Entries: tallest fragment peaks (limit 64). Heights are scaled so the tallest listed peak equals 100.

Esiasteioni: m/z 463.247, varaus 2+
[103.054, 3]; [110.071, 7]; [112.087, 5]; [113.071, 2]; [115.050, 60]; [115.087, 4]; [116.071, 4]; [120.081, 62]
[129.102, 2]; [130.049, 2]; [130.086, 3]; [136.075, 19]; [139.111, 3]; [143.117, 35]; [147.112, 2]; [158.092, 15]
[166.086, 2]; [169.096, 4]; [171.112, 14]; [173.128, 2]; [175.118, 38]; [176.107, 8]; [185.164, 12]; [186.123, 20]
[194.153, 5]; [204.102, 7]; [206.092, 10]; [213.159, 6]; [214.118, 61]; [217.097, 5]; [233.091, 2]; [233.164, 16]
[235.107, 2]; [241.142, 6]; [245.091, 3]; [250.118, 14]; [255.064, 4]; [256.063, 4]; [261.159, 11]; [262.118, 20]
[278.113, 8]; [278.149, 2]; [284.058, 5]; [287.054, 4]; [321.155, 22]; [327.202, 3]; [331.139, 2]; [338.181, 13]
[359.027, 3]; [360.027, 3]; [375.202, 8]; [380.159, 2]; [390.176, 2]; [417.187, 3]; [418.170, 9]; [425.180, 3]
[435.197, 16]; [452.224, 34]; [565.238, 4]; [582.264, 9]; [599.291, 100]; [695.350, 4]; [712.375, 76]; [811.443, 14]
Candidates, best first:
1) (carb)-AVLFNYR, 90%
Calculated mass: 924.4818 Da
Intensity explained: 78%
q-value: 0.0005
Neutral mass: 924.479 Da
Peaks accounted for: immonium R-NH3 (112.087); b1+ (115.050); immonium F (120.081); immonium Y (136.075); y1-NH3+ (158.092); y1+ (175.118); internal-VL-CO (185.164); a2+ (186.123); internal-VL (213.159); b2+ (214.118); internal-LF-CO (233.164); internal-NY-CO (250.118); internal-LF (261.159); internal-FN (262.118); internal-NY (278.113); y2-NH3+ (321.155); b3+ (327.202); y2+ (338.181); internal-LFN (375.202); internal-FNY (425.180); y3-NH3+ (435.197); y3+ (452.224); y4-NH3+ (582.264); y4+ (599.291); y5-NH3+ (695.350); y5+ (712.375); y6+ (811.443)

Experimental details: Origin (species): Rattus norvegicus. Sample conditions: method: nanoLC-MS/MS, data-dependent acquisition, label-free. Proteins were cut into peptides with trypsin.